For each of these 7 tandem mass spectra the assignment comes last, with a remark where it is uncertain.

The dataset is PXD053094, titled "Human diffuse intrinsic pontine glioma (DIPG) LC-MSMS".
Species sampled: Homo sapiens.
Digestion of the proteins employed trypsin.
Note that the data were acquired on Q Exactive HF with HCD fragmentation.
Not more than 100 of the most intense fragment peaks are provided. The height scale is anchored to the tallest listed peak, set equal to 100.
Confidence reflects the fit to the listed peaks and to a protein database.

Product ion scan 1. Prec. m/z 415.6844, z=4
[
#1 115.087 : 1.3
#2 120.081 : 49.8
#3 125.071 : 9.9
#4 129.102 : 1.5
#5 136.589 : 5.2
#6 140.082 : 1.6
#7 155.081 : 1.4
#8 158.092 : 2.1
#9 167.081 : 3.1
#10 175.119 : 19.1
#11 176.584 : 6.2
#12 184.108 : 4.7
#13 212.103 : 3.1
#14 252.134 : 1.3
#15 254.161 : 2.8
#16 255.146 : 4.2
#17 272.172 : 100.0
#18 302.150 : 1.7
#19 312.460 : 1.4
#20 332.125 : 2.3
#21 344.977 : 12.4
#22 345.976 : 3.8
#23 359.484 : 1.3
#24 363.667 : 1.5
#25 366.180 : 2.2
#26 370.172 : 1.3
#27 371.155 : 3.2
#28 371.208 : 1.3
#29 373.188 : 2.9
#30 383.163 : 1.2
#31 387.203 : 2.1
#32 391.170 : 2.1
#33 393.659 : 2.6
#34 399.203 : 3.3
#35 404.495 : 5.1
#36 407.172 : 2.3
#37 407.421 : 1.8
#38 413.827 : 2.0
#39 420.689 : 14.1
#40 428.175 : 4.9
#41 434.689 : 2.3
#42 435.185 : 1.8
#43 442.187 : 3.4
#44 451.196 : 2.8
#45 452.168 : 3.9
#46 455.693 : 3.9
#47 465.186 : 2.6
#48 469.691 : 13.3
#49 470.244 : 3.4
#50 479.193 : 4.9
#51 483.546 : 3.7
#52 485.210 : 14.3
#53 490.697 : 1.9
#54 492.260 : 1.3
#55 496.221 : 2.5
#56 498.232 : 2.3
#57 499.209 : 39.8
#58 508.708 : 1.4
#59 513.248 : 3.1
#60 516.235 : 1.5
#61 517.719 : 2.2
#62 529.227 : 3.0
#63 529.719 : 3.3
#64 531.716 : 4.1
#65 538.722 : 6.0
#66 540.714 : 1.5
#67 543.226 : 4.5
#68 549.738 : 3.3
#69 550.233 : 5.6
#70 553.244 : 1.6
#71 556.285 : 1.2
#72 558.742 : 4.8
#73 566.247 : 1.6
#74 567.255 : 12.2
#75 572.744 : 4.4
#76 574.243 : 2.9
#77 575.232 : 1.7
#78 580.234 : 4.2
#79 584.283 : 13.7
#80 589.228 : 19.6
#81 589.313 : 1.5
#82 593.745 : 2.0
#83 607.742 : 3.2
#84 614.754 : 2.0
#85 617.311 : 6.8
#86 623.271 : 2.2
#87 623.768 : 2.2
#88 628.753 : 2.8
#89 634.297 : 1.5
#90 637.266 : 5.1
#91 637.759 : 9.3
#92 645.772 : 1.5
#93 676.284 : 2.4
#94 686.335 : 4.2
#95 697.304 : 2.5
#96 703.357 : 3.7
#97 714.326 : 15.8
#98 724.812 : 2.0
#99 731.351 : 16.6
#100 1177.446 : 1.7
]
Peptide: NPPGFAFVEFEDPR plus a calcium ion in place of two protons (+37.947 Da), site not determined
Chance of being right: 90%
Not ruled out: none
Assigned peaks: 175.119 = y_1 | 272.172 = y_2 | 136.589 = y_2^2+ | 387.203 = y_3 | 465.186 = y_7^2+ | 538.722 = y_8^2+ | 574.243 = y_9^2+ | 676.284 = y_11^2+ | 724.812 = y_12^2+ | 212.103 = b_2 | 366.180 = b_4 | 513.248 = b_5 | 584.283 = b_6 | 731.351 = b_7 | 158.092 = y_1-NH3 | 254.161 = y_2-H2O | 255.146 = y_2-NH3 | 370.172 = y_3-NH3 | 498.232 = y_4-H2O | 529.719 = y_8-H2O^2+ | 496.221 = b_5-NH3 | 567.255 = b_6-NH3 | 714.326 = b_7-NH3 | 184.108 = a_2 | 556.285 = a_6 | 703.357 = a_7 | 155.081 = internal PG | 252.134 = internal PPG | 302.150 = internal PGF | 373.188 = internal PGFA | 399.203 = internal PPGF | 470.244 = internal PPGFA | 617.311 = internal PPGFAF | 120.081 = imm F

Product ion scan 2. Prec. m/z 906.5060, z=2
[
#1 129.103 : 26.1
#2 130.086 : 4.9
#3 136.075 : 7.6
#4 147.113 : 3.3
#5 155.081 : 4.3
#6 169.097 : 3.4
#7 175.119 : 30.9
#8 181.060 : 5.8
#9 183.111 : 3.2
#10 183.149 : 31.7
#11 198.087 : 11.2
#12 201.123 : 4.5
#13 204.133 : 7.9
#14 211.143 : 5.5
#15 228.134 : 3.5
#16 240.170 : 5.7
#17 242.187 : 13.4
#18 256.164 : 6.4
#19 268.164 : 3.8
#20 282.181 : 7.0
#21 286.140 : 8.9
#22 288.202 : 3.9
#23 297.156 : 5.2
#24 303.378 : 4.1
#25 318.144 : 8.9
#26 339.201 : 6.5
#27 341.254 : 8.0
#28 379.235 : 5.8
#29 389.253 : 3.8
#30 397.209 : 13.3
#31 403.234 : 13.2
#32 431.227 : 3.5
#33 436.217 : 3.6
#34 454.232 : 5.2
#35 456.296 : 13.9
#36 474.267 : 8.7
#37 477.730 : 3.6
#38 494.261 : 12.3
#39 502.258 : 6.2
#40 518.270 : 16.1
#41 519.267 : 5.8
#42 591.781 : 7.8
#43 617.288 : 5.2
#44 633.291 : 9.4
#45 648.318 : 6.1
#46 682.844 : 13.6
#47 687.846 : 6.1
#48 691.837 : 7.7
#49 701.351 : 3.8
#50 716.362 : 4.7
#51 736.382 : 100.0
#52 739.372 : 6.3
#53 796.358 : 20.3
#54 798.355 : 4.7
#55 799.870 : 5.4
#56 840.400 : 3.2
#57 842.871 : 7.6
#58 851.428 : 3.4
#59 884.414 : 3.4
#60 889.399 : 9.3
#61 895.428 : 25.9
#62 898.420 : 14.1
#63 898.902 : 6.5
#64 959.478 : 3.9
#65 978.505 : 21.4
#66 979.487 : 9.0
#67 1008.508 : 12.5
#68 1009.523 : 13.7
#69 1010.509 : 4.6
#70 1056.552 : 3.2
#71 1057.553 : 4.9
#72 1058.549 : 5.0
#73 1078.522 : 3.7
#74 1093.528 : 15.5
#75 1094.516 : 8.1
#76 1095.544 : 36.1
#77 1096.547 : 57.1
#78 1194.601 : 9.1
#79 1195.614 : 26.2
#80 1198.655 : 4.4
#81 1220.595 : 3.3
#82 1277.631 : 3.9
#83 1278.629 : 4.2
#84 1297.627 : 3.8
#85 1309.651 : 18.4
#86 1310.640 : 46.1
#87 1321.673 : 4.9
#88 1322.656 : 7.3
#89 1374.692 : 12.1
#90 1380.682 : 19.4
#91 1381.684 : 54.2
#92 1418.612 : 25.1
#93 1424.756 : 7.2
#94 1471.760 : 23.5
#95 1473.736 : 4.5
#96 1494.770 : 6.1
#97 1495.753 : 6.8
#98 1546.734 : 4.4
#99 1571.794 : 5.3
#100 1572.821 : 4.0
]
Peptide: LKVPPAINQFTQ[Deamidated]ALDR
Chance of being right: 60%
Not ruled out: LKVPPAIN[Deamidated]QFTQALDR (35%); LKVPPAINQ[Deamidated]FTQALDR (5%)
Assigned peaks under the best match: 175.119 = y_1 | 403.234 = y_3 | 474.267 = y_4 | 851.428 = y_7 | 979.487 = y_8 | 1093.528 = y_9 | 1374.692 = y_12 | 687.846 = y_12^2+ | 1471.760 = y_13 | 736.382 = y_13^2+ | 242.187 = b_2 | 341.254 = b_3 | 282.181 = internal PAI | 379.235 = internal PPAI

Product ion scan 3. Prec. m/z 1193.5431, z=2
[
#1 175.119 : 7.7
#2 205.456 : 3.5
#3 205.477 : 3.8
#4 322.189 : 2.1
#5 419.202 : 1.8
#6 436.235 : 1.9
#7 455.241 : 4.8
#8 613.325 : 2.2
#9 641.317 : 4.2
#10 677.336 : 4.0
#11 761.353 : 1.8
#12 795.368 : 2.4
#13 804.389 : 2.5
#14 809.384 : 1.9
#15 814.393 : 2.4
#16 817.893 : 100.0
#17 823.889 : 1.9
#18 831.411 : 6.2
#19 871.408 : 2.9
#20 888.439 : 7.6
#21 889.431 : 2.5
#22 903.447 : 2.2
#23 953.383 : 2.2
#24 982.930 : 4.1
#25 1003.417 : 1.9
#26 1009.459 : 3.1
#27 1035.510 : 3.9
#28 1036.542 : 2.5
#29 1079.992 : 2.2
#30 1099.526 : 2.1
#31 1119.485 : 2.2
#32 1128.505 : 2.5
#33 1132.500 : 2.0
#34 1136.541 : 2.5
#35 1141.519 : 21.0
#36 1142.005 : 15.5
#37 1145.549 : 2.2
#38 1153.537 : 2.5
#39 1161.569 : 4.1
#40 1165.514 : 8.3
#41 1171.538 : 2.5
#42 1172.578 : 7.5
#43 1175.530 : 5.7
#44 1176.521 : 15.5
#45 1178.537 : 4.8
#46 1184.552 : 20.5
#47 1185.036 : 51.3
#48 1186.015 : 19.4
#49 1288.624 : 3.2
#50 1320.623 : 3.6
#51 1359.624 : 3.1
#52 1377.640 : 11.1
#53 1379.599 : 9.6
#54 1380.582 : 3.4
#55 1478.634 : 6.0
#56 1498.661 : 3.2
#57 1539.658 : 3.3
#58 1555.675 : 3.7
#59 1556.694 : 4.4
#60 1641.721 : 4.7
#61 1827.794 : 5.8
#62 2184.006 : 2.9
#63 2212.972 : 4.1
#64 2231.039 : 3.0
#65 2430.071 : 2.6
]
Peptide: no peptide assigned

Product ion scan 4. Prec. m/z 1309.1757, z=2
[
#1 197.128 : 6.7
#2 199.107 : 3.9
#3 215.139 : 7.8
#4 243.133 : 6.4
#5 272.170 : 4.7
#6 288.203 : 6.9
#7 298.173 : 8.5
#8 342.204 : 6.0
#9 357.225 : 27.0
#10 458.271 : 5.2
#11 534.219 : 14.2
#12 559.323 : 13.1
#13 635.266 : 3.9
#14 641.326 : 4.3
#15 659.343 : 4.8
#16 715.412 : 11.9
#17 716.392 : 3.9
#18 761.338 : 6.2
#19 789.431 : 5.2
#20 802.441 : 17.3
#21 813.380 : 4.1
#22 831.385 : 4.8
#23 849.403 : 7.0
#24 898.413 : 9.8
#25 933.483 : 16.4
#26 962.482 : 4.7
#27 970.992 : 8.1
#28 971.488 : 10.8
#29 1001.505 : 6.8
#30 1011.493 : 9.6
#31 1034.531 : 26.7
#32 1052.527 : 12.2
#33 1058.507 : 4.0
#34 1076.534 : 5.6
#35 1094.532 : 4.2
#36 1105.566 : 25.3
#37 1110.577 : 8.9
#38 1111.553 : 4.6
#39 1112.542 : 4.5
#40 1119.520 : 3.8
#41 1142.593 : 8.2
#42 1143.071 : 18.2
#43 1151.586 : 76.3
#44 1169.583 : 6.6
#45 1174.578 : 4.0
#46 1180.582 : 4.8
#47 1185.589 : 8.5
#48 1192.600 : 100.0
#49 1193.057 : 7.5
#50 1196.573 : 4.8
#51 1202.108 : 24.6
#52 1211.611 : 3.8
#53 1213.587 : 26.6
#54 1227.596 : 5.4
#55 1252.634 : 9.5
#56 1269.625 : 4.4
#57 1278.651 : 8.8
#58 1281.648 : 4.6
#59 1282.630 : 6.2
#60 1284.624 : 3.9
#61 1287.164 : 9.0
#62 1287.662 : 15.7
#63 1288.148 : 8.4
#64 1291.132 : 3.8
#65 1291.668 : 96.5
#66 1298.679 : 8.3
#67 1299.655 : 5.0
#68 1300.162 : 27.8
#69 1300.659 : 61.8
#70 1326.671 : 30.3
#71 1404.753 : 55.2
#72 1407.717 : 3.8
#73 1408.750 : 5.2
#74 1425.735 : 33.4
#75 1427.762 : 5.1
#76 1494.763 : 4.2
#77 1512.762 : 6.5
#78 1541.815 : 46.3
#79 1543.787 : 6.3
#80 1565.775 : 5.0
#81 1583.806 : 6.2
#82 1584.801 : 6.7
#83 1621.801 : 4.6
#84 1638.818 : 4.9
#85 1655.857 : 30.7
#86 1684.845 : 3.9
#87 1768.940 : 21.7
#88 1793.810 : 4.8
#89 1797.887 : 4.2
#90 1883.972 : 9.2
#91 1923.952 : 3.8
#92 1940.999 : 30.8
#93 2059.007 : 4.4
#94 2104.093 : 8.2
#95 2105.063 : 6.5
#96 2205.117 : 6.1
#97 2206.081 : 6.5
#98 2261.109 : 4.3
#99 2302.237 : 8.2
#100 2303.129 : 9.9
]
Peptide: LTTPTYGDLNHLVSATMSGVTTS[Dehydrated]LR
Chance of being right: 85%
Not ruled out: something else (15%)
Assigned peaks: 288.203 = y_2 | 357.225 = y_3 | 458.271 = y_4 | 559.323 = y_5 | 715.412 = y_7 | 802.441 = y_8 | 933.483 = y_9 | 1034.531 = y_10 | 1105.566 = y_11 | 1192.600 = y_12 | 1291.668 = y_13 | 1404.753 = y_14 | 1541.815 = y_15 | 1655.857 = y_16 | 1768.940 = y_17 | 1883.972 = y_18 | 1940.999 = y_19 | 970.992 = y_19^2+ | 1052.527 = y_20^2+ | 2205.117 = y_21 | 1151.586 = y_22^2+ | 1202.108 = y_23^2+ | 1252.634 = y_24^2+ | 215.139 = b_2 | 849.403 = b_8 | 962.482 = b_9 | 1076.534 = b_10 | 1213.587 = b_11 | 1326.671 = b_12 | 1425.735 = b_13 | 1512.762 = b_14 | 1583.806 = b_15 | 1684.845 = b_16 | 2059.007 = b_20 | 2261.109 = b_22 | 1174.578 = y_12-H2O | 1638.818 = y_16-NH3 | 1923.952 = y_19-NH3 | 1094.532 = y_21-NH3^2+ | 1142.593 = y_22-H2O^2+ | 1143.071 = y_22-NH3^2+ | 197.128 = b_2-H2O | 298.173 = b_3-H2O | 659.343 = b_6-H2O | 831.385 = b_8-H2O | 1058.507 = b_10-H2O | 1196.573 = b_11-NH3 | 1407.717 = b_13-H2O | 1494.763 = b_14-H2O | 1565.775 = b_15-H2O | 1797.887 = b_17-H2O | 971.488 = b_19-H2O^2+ | 1185.589 = a_11 | 1298.679 = a_12 | 1300.162 = parent-H2O^2+ | 1300.659 = parent-NH3^2+ | 199.107 = internal TP | 534.219 = internal PTYGD | 1584.801 = b_15 M+1

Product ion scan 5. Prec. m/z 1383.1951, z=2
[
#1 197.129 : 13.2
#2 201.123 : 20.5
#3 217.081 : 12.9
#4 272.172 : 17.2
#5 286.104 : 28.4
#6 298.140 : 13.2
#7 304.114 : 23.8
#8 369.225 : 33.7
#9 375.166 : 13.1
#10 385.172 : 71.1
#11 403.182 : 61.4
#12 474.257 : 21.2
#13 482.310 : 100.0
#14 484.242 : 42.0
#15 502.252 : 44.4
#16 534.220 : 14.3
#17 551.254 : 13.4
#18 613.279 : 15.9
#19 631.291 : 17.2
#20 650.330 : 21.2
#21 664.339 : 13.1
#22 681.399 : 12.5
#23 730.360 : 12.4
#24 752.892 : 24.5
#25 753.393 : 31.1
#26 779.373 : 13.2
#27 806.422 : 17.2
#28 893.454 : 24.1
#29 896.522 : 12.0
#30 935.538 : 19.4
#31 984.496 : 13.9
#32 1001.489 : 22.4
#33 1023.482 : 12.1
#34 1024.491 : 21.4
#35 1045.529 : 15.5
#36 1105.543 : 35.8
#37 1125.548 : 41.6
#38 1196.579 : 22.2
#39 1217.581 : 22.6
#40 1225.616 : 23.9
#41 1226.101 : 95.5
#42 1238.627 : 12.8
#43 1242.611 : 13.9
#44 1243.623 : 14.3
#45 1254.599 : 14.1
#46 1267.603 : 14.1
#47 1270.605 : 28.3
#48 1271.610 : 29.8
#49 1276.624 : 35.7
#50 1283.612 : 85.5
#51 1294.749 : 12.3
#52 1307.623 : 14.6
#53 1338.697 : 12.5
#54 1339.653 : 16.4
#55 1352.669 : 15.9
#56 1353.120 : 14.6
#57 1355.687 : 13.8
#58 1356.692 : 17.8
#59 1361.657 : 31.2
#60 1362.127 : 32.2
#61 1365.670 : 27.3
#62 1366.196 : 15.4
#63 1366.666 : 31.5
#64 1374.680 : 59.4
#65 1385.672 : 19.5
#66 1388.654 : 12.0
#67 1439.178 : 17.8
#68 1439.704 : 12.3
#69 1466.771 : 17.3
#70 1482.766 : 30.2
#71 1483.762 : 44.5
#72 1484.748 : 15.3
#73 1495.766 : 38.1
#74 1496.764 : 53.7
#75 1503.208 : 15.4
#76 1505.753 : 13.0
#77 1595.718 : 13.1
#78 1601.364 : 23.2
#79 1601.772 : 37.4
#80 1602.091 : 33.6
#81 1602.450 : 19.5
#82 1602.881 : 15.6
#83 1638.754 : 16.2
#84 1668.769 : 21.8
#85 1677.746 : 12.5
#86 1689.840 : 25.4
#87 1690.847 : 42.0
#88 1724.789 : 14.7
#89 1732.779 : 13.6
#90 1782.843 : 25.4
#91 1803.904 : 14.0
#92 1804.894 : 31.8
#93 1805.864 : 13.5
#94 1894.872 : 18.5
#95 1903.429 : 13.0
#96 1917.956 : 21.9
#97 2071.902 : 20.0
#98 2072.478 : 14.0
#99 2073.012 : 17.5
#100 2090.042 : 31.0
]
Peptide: LTTPTYGDLNH[Carbamidomethyl]LVSATMSGVTTC[Carbamidomethyl]LR
Chance of being right: 40%
Not ruled out: something else (60%)
Assigned peaks: 650.330 = y_5 | 806.422 = y_7 | 893.454 = y_8 | 1024.491 = y_9 | 1125.548 = y_10 | 1196.579 = y_11 | 1283.612 = y_12 | 1495.766 = y_14 | 1689.840 = y_15 | 1803.904 = y_16 | 1270.605 = b_11 | 1482.766 = b_13 | 1267.603 = y_23-NH3^2+ | 197.129 = b_2-H2O | 1365.670 = b_12-H2O | 1366.666 = b_12-NH3 | 1242.611 = a_11 | 1374.680 = parent-NH3^2+ | 534.220 = internal PTYGD | 1243.623 = a_11 M+1 | 1271.610 = b_11 M+1 | 1483.762 = b_13 M+1 | 1496.764 = y_14 M+1 | 1690.847 = y_15 M+1

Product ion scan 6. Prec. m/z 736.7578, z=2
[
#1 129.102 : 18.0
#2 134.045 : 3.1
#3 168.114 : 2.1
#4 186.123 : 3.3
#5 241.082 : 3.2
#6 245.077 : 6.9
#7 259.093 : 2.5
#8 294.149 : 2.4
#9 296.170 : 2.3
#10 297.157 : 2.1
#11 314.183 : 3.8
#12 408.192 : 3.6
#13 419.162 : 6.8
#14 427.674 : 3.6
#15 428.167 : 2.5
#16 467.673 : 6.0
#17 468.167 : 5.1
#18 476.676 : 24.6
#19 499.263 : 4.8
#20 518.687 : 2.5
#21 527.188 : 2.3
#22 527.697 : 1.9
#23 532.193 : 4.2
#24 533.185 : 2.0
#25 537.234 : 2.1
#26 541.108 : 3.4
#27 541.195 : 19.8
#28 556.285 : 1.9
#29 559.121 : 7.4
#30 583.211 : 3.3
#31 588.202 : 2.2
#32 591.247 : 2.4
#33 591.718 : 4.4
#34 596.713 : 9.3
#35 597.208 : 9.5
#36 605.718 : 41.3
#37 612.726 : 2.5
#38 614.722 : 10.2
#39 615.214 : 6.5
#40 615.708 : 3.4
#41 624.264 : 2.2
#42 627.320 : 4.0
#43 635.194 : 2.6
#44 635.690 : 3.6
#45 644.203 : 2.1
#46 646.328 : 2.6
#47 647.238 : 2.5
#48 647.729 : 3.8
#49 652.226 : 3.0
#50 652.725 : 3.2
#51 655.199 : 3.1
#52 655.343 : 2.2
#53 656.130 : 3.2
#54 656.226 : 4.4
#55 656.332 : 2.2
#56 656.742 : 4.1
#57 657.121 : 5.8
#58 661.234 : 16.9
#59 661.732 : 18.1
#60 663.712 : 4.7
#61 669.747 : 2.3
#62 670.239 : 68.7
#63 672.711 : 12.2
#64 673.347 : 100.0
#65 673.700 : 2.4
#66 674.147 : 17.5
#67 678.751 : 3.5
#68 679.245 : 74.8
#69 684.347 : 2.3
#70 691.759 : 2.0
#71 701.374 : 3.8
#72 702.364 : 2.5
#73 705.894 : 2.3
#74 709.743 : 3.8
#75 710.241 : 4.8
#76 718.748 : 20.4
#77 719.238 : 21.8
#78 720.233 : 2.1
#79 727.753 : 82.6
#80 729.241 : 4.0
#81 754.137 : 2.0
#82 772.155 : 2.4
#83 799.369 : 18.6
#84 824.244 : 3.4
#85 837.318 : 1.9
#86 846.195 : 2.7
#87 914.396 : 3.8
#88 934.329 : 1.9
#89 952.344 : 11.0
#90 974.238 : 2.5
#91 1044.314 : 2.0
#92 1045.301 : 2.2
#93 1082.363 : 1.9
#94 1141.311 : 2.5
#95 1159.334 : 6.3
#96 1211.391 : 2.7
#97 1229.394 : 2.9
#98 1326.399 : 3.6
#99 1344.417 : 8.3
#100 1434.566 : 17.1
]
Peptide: KGQGGAGAGDDEEED, carrying a calcium ion in place of two protons (+37.947 Da) at an undetermined site
Chance of being right: 90%
Not ruled out: none
Assigned peaks: 134.045 = y_1 | 559.121 = y_4 | 674.147 = y_5 | 846.195 = y_7 | 1045.301 = y_10 | 1159.334 = y_12 | 1344.417 = y_14 | 186.123 = b_2 | 314.183 = b_3 | 499.263 = b_6 | 556.285 = b_7 | 627.320 = b_8 | 684.347 = b_9 | 799.369 = b_10 | 914.396 = b_11 | 541.195 = b_12^2+ | 605.718 = b_13^2+ | 670.239 = b_14^2+ | 245.077 = y_2-H2O | 541.108 = y_4-H2O | 656.130 = y_5-H2O | 1141.311 = y_12-H2O | 1326.399 = y_14-H2O | 168.114 = b_2-H2O | 296.170 = b_3-H2O | 297.157 = b_3-NH3 | 532.193 = b_12-H2O^2+ | 596.713 = b_13-H2O^2+ | 597.208 = b_13-NH3^2+ | 661.234 = b_14-H2O^2+ | 661.732 = b_14-NH3^2+ | 727.753 = parent-H2O^2+ | 241.082 = internal EE-H2O | 259.093 = internal EE

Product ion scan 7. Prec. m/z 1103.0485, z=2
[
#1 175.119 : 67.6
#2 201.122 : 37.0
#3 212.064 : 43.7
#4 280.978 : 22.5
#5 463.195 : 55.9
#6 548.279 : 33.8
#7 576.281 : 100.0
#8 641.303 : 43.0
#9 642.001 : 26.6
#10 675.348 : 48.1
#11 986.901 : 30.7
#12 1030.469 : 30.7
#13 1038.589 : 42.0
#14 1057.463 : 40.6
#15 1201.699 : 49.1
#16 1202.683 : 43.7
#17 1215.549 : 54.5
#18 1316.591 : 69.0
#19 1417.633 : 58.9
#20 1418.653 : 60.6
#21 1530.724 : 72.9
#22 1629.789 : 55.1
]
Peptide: Q[Ammonia-loss]FGFIVLTTSAGIMDHEEAR
Chance of being right: 35%
Not ruled out: something else (65%)
Assigned peaks: 175.119 = y_1 | 641.303 = y_5 | 1057.463 = y_9 | 1215.549 = y_11 | 1316.591 = y_12 | 1417.633 = y_13 | 1530.724 = y_14 | 1629.789 = y_15 | 463.195 = b_4 | 576.281 = b_5 | 675.348 = b_6